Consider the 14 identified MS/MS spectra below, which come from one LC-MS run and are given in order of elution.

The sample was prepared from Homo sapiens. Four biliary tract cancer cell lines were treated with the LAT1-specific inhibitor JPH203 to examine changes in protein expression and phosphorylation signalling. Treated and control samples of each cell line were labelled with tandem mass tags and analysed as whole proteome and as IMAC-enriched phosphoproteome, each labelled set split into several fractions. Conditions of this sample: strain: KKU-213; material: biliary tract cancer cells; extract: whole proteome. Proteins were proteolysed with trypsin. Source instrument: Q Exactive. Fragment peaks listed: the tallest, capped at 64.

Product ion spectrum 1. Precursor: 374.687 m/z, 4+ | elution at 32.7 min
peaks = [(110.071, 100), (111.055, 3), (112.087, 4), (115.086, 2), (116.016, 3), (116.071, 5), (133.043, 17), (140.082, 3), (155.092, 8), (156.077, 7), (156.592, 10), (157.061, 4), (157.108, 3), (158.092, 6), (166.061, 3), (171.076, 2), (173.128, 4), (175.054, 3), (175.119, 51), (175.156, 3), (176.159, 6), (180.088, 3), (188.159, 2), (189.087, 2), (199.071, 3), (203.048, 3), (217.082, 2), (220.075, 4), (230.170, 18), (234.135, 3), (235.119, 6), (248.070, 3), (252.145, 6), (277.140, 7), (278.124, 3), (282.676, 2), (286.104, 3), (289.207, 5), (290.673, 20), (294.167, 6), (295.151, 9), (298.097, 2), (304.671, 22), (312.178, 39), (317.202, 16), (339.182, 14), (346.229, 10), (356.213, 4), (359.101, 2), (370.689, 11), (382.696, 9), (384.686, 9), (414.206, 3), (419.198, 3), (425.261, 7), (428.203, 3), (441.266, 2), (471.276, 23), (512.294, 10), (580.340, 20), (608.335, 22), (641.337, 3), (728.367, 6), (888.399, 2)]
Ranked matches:
1. [TMT6plex]-SGPHC[Carbamidomethyl]SESIHR [confident]
Mods: a TMT 6/10/11-plex tag on the N-terminus and carbamidomethylation on C5
Chemical formula: C58[13C]4H99N20[15N]O20S
Theoretical neutral mass: 1494.7201 Da
Source protein: Lysosomal Pro-X carboxypeptidase (PRCP, P42785)
Ions assigned: 110.071 imm H, 112.087 imm R-NH3, 133.043 imm C(cam), 156.592 y2^2+, 157.108 y1-H2O, 158.092 y1-NH3, 175.119 y1, 189.087 internal-SE-CO, 199.071 internal-SE-H2O, 217.082 internal-SE, 220.075 internal-C[Carbamidomethyl]S-CO, 230.170 cleaved tag, 235.119 internal-PH, 248.070 internal-C[Carbamidomethyl]S, 289.207 a1, 294.167 y2-H2O, 295.151 y2-NH3, 298.097 internal-HC[Carbamidomethyl], 304.671 b4^2+, 312.178 y2, 317.202 b1, 346.229 a2, 356.213 b2-H2O, 384.686 b5^2+, 419.198 b6-H2O^2+, 425.261 y3, 428.203 b6^2+, 471.276 b3, 512.294 y4, 580.340 a4, 608.335 b4, 641.337 y5, 728.367 y6, 888.399 y7

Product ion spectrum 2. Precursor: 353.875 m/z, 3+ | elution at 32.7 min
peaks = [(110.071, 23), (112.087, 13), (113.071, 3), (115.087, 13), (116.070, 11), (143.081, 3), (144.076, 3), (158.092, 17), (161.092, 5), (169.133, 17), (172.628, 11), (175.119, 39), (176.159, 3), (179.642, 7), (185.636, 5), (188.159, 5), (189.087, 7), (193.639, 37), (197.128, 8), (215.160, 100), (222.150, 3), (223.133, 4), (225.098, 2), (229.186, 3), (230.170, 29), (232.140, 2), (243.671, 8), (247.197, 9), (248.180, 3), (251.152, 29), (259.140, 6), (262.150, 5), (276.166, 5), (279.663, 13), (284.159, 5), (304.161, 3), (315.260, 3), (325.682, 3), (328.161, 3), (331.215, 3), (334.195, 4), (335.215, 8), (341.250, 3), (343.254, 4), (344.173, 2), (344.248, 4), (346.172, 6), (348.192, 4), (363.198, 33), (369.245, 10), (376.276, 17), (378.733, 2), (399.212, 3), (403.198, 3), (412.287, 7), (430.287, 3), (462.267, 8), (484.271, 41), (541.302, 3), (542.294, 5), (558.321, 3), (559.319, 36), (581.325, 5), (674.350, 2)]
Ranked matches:
1. [TMT6plex]-RDPVSTR [confident]
Mods: a TMT 6/10/11-plex tag on the N-terminus
Chemical formula: C41[13C]4H79N14[15N]O14
Theoretical neutral mass: 1058.6035 Da
Source protein: Proteasome adapter and scaffold protein ECM29 (ECPAS, Q5VYK3)
Ions assigned: 112.087 imm R-NH3, 158.092 y1-NH3, 175.119 y1, 193.639 b1^2+, 230.170 cleaved tag, 251.152 b2^2+, 259.140 y2-NH3, 276.166 y2, 284.159 internal-PVS, 346.172 y3-NH3, 363.198 y3, 462.267 y4, 484.271 b2-NH3, 542.294 y5-NH3, 559.319 y5, 581.325 b3-NH3, 674.350 y6

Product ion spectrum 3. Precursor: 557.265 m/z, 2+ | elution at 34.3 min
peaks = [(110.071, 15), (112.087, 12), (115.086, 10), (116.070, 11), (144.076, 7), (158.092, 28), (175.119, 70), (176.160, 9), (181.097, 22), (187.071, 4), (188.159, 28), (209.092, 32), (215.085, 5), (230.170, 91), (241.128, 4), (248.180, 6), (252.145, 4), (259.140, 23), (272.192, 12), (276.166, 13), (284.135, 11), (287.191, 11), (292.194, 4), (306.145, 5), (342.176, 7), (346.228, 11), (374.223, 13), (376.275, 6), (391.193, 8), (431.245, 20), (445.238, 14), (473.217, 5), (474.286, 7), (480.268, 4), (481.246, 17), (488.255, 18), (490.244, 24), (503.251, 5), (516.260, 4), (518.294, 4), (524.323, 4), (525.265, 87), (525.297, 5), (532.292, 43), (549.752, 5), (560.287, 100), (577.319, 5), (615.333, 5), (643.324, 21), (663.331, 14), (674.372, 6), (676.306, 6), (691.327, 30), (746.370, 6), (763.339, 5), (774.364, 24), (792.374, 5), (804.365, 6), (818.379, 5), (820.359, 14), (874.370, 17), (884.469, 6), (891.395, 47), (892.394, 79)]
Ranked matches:
1. [TMT6plex]-GSGEMM[Oxidation]TR [probable]
Mods: a TMT 6/10/11-plex tag on the N-terminus and oxidation on M6
Chemical formula: C40[13C]4H77N12[15N]O16S2
Theoretical neutral mass: 1112.5157 Da
Source protein: Dynamin-like GTPase OPA1, mitochondrial (OPA1, O60313)
Ions assigned: 112.087 imm R-NH3, 158.092 y1-NH3, 175.119 y1, 230.170 cleaved tag, 259.140 y2-NH3, 276.166 y2, 287.191 b1, 346.228 a2, 374.223 b2, 431.245 b3, 490.244 y4-CH4SO, 525.265 precursor-CH4SO^2+, 532.292 a4, 560.287 b4, 663.331 a5, 676.306 y6-CH4SO, 691.327 b5, 763.339 y7-CH4SO, 774.364 b6-CH4SO, 820.359 b6-H2O

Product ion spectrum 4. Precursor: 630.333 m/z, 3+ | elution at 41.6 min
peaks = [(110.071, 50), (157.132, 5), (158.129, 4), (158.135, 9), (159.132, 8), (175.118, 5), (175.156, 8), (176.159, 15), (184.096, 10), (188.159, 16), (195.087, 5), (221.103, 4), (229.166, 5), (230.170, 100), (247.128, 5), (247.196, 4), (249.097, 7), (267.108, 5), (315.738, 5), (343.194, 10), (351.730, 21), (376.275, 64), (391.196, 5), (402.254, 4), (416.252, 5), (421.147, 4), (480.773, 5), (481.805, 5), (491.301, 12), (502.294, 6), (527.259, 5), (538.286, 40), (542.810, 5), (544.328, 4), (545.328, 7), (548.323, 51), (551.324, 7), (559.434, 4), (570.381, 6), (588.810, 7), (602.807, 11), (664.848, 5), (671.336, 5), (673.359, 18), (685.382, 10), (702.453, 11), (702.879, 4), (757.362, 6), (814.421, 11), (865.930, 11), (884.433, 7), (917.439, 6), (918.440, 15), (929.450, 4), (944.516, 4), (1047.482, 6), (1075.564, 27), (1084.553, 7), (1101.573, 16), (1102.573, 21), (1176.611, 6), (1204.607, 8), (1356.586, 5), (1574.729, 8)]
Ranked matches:
1. [TMT6plex]-K[TMT6plex]DEEDEHGDK[TMT6plex] [confident]
Mods: a TMT 6/10/11-plex tag on the N-terminus, a TMT 6/10/11-plex tag on K1 and a TMT 6/10/11-plex tag on K10
Chemical formula: C71[13C]12H132N17[15N]3O29
Theoretical neutral mass: 1887.9783 Da
Source protein: Probable ATP-dependent RNA helicase DDX23 (DDX23, Q9BUQ8)
Ions assigned: 110.071 imm H, 195.087 internal-HG, 230.170 cleaved tag, 249.097 internal-EH-H2O, 267.108 internal-EH, 343.194 y4^2+, 351.730 b2^2+, 376.275 y1, 416.252 b3^2+, 480.773 b4^2+, 491.301 y2, 538.286 b5^2+, 548.323 y3, 559.434 a1, 602.807 b6^2+, 671.336 b7^2+, 685.382 y4, 702.453 b2, 757.362 b9^2+, 814.421 y5, 929.450 y6, 1075.564 b5, 1176.611 a6, 1204.607 b6

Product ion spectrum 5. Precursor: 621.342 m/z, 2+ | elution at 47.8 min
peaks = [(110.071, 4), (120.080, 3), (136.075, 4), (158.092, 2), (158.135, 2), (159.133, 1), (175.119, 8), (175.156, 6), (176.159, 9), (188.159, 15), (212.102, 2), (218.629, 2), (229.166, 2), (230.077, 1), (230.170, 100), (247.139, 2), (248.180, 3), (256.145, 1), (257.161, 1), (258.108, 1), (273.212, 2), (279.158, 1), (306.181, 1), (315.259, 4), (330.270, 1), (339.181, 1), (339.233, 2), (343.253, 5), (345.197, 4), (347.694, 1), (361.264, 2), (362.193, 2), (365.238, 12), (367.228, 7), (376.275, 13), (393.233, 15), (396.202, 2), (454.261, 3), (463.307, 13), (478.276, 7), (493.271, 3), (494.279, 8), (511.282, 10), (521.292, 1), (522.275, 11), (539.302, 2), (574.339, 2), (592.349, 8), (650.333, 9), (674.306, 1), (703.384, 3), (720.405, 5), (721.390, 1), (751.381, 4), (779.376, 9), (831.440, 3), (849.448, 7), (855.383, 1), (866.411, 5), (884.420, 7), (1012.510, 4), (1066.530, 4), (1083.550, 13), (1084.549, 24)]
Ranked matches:
1. [TMT6plex]-SFGEESK[TMT6plex] [probable]
Mods: a TMT 6/10/11-plex tag on the N-terminus and a TMT 6/10/11-plex tag on K7
Chemical formula: C49[13C]8H90N10[15N]2O18
Theoretical neutral mass: 1240.6705 Da
Source protein: A-kinase anchor protein 9 (AKAP9, Q99996)
Ions assigned: 120.080 imm F, 230.170 cleaved tag, 376.275 y1, 463.307 y2, 521.292 b3, 574.339 y3-H2O, 592.349 y3, 650.333 b4, 703.384 y4-H2O, 721.390 y4, 751.381 a5, 779.376 b5, 866.411 b6

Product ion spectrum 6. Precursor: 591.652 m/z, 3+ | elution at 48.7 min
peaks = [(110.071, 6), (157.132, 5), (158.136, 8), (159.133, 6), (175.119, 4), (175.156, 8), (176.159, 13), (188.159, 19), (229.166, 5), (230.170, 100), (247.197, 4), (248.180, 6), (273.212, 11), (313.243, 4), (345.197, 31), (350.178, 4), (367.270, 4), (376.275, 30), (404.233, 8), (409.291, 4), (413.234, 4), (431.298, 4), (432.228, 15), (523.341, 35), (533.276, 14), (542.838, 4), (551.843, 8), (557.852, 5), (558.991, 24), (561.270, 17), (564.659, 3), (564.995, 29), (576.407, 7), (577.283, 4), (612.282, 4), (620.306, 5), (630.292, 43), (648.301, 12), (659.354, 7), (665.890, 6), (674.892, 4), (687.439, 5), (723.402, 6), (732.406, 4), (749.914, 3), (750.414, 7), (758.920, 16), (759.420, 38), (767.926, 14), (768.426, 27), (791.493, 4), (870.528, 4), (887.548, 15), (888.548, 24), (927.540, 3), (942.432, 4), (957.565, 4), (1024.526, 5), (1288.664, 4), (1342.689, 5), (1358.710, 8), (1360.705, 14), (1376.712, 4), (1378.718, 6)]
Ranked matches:
1. [TMT6plex]-DSES[Phospho]PSQK[TMT6plex]K[TMT6plex] [probable]
2. [TMT6plex]-DSESPS[Phospho]QK[TMT6plex]K[TMT6plex] [unlikely]
Positional isomers that this scan does not fully resolve.
Mods: a TMT 6/10/11-plex tag on the N-terminus, phosphorylation on S4, a TMT 6/10/11-plex tag on K8 and a TMT 6/10/11-plex tag on K9
Chemical formula: C64[13C]12H129N15[15N]3O27P
Theoretical neutral mass: 1771.9326 Da
Source protein: Treacle protein (TCOF1, Q13428)
Ions assigned for the leading candidate: 230.170 cleaved tag, 345.197 b1, 367.270 y2^2+, 376.275 y1, 404.233 a2, 431.298 y3^2+, 432.228 b2, 523.341 y5^2+, 533.276 a3, 557.852 y6-H3PO4^2+, 558.991 precursor-H3PO4^3+, 561.270 b3, 630.292 b4-H3PO4, 665.890 y8-H3PO4^2+, 942.432 b7-H3PO4

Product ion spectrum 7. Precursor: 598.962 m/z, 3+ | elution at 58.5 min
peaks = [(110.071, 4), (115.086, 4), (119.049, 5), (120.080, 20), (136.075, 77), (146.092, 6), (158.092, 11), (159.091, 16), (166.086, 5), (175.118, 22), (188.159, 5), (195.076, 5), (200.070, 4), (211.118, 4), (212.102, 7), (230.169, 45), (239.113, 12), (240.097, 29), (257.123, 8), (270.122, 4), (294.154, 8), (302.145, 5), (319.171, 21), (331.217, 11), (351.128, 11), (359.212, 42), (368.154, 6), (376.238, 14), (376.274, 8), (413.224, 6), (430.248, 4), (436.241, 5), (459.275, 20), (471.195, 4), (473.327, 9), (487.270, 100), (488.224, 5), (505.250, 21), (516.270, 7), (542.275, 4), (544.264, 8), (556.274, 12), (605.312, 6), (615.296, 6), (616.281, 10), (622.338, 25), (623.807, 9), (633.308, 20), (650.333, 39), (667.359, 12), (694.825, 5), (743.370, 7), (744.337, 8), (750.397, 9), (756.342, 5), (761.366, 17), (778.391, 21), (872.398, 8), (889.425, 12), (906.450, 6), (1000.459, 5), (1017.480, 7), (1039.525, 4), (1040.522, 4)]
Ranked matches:
1. [TMT6plex]-EQYQQQQQWGSR [confident]
Mods: a TMT 6/10/11-plex tag on the N-terminus
Chemical formula: C74[13C]4H116N23[15N]O25
Theoretical neutral mass: 1793.8648 Da
Source protein: Heterogeneous nuclear ribonucleoprotein D0 (HNRNPD, Q14103)
Ions assigned: 136.075 imm Y, 158.092 y1-NH3, 159.091 imm W, 175.118 y1, 230.169 cleaved tag, 257.123 internal-QQ, 302.145 y3-NH3, 319.171 y3, 331.217 a1, 359.212 b1, 459.275 a2, 487.270 b2, 488.224 y4-NH3, 505.250 y4, 615.296 y5-H2O, 616.281 y5-NH3, 622.338 a3, 633.308 y5, 650.333 b3, 744.337 y6-NH3, 750.397 a4, 761.366 y6, 778.391 b4, 872.398 y7-NH3, 889.425 y7, 906.450 b5, 1000.459 y8-NH3, 1017.480 y8

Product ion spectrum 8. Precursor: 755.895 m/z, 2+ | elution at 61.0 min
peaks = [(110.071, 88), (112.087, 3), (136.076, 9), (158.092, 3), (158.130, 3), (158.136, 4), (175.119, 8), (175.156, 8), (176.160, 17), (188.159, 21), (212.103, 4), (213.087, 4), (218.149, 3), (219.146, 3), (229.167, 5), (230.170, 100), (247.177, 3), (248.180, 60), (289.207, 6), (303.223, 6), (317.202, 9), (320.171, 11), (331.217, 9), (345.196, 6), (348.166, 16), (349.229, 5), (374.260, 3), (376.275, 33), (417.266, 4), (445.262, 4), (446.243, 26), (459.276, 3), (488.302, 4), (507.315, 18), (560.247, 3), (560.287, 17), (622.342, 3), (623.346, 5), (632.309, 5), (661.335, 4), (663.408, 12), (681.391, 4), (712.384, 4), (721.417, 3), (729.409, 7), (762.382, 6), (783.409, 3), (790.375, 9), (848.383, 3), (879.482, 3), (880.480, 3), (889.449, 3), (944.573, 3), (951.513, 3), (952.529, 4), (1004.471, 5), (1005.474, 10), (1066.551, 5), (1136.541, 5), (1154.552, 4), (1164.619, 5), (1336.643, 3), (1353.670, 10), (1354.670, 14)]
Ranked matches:
1. [TMT6plex]-SQDTEVDMK[TMT6plex] [confident]
Mods: a TMT 6/10/11-plex tag on the N-terminus and a TMT 6/10/11-plex tag on K9
Chemical formula: C57[13C]8H109N13[15N]2O23S
Theoretical neutral mass: 1509.7751 Da
Source protein: Amino acid transporter heavy chain SLC3A2 (SLC3A2, P08195)
Ions assigned: 230.170 cleaved tag, 289.207 a1, 317.202 b1, 376.275 y1, 417.266 a2, 445.262 b2, 507.315 y2, 560.287 b3, 622.342 y3, 661.335 b4, 721.417 y4, 762.382 a5, 790.375 b5, 889.449 b6, 1004.471 b7

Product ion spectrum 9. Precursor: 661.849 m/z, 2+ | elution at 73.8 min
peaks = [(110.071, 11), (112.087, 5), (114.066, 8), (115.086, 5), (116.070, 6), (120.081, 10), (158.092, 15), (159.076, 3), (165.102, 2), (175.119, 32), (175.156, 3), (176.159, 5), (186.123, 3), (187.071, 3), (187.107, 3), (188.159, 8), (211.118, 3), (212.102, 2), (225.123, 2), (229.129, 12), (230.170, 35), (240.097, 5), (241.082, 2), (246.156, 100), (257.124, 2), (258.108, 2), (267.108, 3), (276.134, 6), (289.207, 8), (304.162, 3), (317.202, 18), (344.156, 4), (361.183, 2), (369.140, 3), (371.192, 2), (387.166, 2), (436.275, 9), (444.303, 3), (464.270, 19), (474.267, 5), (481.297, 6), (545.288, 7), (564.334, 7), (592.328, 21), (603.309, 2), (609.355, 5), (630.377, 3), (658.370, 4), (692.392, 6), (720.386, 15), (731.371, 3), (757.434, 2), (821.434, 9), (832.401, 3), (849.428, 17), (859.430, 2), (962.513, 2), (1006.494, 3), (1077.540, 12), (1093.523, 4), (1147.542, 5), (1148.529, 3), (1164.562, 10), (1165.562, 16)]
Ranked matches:
1. [TMT6plex]-SFQQELDAR [confident]
Mods: a TMT 6/10/11-plex tag on the N-terminus
Chemical formula: C54[13C]4H92N15[15N]O19
Theoretical neutral mass: 1321.6829 Da
Source protein: Translin-associated protein X (TSNAX, Q99598)
Ions assigned: 112.087 imm R-NH3, 120.081 imm F, 158.092 y1-NH3, 159.076 internal-DA-CO, 175.119 y1, 187.071 internal-DA, 229.129 y2-NH3, 230.170 cleaved tag, 240.097 internal-QE-H2O, 246.156 y2, 257.124 internal-QQ, 258.108 internal-QE, 276.134 internal-FQ, 289.207 a1, 317.202 b1, 344.156 y3-NH3, 361.183 y3, 371.192 internal-QEL, 436.275 a2, 464.270 b2, 474.267 y4, 564.334 a3, 592.328 b3, 603.309 y5, 692.392 a4, 720.386 b4, 731.371 y6, 821.434 a5, 832.401 b5-NH3, 849.428 b5, 859.430 y7, 962.513 b6, 1006.494 y8, 1077.540 b7

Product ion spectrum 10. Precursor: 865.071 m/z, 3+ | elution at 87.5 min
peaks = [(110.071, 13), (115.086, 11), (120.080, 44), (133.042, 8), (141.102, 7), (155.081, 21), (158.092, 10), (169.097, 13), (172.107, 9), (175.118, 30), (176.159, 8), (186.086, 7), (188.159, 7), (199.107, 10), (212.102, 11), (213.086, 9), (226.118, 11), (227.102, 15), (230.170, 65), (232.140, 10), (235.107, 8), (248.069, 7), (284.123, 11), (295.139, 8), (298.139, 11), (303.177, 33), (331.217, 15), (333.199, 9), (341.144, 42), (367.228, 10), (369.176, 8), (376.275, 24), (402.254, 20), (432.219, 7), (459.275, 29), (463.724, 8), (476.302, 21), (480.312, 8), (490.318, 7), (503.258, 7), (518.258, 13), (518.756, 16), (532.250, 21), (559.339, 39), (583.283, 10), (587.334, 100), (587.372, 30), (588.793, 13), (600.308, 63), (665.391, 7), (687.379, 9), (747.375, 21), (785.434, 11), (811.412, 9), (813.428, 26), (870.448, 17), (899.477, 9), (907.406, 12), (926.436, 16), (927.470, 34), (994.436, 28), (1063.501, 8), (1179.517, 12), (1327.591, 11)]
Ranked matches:
1. [TMT6plex]-TAGQPEGGPGADFGQSC[Carbamidomethyl]FPAEAGR [confident]
Mods: a TMT 6/10/11-plex tag on the N-terminus and carbamidomethylation on C17
Chemical formula: C107[13C]4H166N31[15N]O38S
Theoretical neutral mass: 2592.1866 Da
Source protein: Ubiquitin carboxyl-terminal hydrolase 10 (USP10, Q14694)
Ions assigned: 120.080 imm F, 133.042 imm C(cam), 141.102 internal-PA-CO, 155.081 internal-GP, 158.092 y1-NH3, 169.097 internal-PA, 175.118 y1, 186.086 internal-GQ, 199.107 internal-PE-CO, 212.102 internal-GGP, 226.118 internal-QP, 227.102 internal-PE, 230.170 cleaved tag, 232.140 y2, 248.069 internal-SC[Carbamidomethyl], 284.123 internal-PEG, 298.139 internal-PAE, 303.177 y3, 331.217 b1, 341.144 internal-PEGG, 369.176 internal-PAEA, 402.254 b2, 432.219 y4, 459.275 b3, 503.258 y5, 559.339 a4, 583.283 y6-NH3, 587.334 b4, 600.308 y6, 747.375 y7, 785.434 a6, 813.428 b6, 870.448 b7, 899.477 a8, 907.406 y8, 927.470 b8, 994.436 y9, 1179.517 y11

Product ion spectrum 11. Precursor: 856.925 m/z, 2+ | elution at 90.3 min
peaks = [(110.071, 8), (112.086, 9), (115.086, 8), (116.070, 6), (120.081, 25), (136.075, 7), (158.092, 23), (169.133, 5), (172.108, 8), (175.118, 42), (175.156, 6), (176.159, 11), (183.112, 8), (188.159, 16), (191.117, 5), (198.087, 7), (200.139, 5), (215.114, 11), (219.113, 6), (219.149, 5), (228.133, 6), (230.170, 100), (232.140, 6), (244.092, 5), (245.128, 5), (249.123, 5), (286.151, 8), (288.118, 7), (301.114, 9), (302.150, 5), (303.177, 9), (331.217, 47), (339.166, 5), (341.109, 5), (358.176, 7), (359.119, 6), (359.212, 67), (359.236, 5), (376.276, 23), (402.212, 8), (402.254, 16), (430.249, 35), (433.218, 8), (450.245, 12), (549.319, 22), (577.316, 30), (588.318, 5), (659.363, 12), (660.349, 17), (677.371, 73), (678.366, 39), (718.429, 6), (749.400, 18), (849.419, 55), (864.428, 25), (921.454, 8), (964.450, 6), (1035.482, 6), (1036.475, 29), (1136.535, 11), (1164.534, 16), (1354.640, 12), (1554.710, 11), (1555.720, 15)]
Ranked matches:
1. [TMT6plex]-EAFTADGDQVFAGR [confident]
Mods: a TMT 6/10/11-plex tag on the N-terminus
Chemical formula: C72[13C]4H114N19[15N]O25
Theoretical neutral mass: 1711.8369 Da
Source protein: Structural maintenance of chromosomes protein 6 (SMC6, Q96SB8)
Ions assigned: 112.086 imm R-NH3, 120.081 imm F, 158.092 y1-NH3, 175.118 y1, 191.117 internal-AF-CO, 200.139 internal-QV-CO, 215.114 y2-NH3, 219.113 internal-AF, 228.133 internal-QV, 230.170 cleaved tag, 232.140 y2, 244.092 internal-DQ, 249.123 internal-FT, 286.151 y3-NH3, 288.118 internal-TAD, 301.114 internal-GDQ, 303.177 y3, 331.217 a1, 359.119 internal-ADGD, 359.212 b1, 402.254 a2, 430.249 b2, 433.218 y4-NH3, 450.245 y4, 577.316 b3, 660.349 b4-H2O, 677.371 y6, 678.366 b4, 749.400 b5, 849.419 y8, 864.428 b6, 921.454 b7, 964.450 y9, 1035.482 y10, 1036.475 b8, 1136.535 y11, 1164.534 b9, 1354.640 y13

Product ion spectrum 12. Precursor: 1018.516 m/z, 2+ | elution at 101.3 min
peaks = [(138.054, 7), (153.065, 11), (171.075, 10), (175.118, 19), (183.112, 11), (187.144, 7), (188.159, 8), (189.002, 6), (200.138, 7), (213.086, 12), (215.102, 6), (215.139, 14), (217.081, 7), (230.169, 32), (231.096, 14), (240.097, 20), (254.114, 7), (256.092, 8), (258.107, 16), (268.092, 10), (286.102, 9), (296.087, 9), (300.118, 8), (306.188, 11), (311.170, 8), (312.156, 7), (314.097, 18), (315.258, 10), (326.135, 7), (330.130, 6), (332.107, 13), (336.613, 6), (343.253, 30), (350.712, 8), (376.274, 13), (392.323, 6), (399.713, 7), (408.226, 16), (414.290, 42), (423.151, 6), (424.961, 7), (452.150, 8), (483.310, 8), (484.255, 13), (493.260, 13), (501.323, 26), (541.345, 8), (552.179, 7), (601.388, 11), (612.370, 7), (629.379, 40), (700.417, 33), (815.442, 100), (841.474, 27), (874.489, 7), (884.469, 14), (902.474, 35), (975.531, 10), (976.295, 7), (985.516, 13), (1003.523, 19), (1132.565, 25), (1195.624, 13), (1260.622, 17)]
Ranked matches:
1. [TMT6plex]-LASQADSTEQVDDTILT [confident]
Mods: a TMT 6/10/11-plex tag on the N-terminus
Chemical formula: C82[13C]4H143N20[15N]O35
Theoretical neutral mass: 2035.0160 Da
Source protein: Stalled ribosome sensor GCN1 (GCN1, Q92616)
Ions assigned: 213.086 internal-TE-H2O, 215.102 internal-VD, 215.139 y2-H2O, 217.081 internal-DT, 230.169 cleaved tag, 231.096 internal-TE, 240.097 internal-EQ-H2O, 258.107 internal-EQ, 314.097 internal-DDT-H2O, 315.258 a1, 330.130 internal-VDD, 332.107 internal-DDT, 343.253 b1, 414.290 b2, 483.310 b3-H2O, 501.323 b3, 601.388 a4, 629.379 b4, 700.417 b5, 815.442 b6, 884.469 b7-H2O, 902.474 b7, 975.531 a8, 985.516 b8-H2O, 1003.523 b8, 1132.565 b9, 1260.622 b10

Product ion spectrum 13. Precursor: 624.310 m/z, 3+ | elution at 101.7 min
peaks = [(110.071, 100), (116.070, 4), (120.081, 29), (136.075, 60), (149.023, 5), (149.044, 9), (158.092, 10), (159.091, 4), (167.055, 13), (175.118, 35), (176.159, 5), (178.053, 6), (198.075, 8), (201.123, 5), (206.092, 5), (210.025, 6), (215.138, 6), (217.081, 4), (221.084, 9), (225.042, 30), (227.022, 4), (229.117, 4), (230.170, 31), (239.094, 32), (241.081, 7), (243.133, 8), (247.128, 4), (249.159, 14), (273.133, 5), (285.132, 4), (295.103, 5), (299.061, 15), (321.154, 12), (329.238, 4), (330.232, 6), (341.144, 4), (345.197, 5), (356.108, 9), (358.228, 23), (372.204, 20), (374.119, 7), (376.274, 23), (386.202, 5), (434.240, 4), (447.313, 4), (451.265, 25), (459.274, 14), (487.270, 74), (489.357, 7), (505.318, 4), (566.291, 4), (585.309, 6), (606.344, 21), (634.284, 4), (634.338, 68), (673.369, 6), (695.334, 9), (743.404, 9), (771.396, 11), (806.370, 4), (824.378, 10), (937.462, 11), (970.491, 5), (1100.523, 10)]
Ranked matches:
1. [TMT6plex]-QEFHYIEEDLYR [confident]
Mods: a TMT 6/10/11-plex tag on the N-terminus
Chemical formula: C83[13C]4H124N19[15N]O26
Theoretical neutral mass: 1869.9100 Da
Source protein: Golgin subfamily A member 5 (GOLGA5, Q8TBA6)
Ions assigned: 110.071 imm H, 120.081 imm F, 136.075 imm Y, 158.092 y1-NH3, 175.118 y1, 201.123 internal-DL-CO, 215.138 internal-IE-CO, 229.117 internal-DL, 230.170 cleaved tag, 243.133 internal-IE, 285.132 internal-FH, 321.154 y2-NH3, 330.232 a1, 356.108 internal-EED-H2O, 358.228 b1, 374.119 internal-EED, 386.202 b4^2+, 434.240 y3-NH3, 451.265 y3, 459.274 a2, 487.270 b2, 566.291 y4, 606.344 a3, 634.338 b3, 695.334 y5, 743.404 a4, 771.396 b4, 806.370 y6-H2O, 824.378 y6, 937.462 y7, 1100.523 y8

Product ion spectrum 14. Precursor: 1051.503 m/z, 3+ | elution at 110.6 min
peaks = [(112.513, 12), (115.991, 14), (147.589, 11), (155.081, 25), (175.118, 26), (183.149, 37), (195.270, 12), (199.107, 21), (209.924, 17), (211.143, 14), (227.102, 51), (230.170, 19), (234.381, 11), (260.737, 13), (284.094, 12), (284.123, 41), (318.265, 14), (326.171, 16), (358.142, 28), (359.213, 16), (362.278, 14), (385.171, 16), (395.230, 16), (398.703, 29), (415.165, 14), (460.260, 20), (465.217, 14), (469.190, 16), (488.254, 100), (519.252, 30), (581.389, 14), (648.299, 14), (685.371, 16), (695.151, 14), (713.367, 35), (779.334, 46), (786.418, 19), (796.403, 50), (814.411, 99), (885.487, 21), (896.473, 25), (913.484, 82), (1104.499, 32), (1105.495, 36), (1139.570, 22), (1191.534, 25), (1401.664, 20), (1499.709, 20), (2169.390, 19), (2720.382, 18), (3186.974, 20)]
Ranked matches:
1. [TMT6plex]-EEPQTVPEMPGETPPLSPIDMESQER [confident]
Mods: a TMT 6/10/11-plex tag on the N-terminus
Chemical formula: C131[13C]4H215N32[15N]O49S2
Theoretical neutral mass: 3151.4892 Da
Source protein: Transcription factor Jun (JUN, P05412)
Ions assigned: 155.081 internal-PG, 175.118 y1, 183.149 internal-PL-CO, 199.107 internal-TP, 211.143 internal-PL, 227.102 internal-EP, 230.170 cleaved tag, 284.123 internal-PGE, 326.171 internal-VPE, 358.142 internal-PEM, 359.213 b1, 385.171 internal-PGET, 395.230 internal-PPLS, 415.165 internal-EMPG, 460.260 a2, 488.254 b2, 519.252 y4, 648.299 y5, 685.371 a4, 713.367 b4, 779.334 y6, 786.418 a5, 796.403 b5-H2O, 814.411 b5, 885.487 a6, 913.484 b6, 1104.499 y9, 1105.495 y9 isotope, 1139.570 b8, 1191.534 y10, 1401.664 y12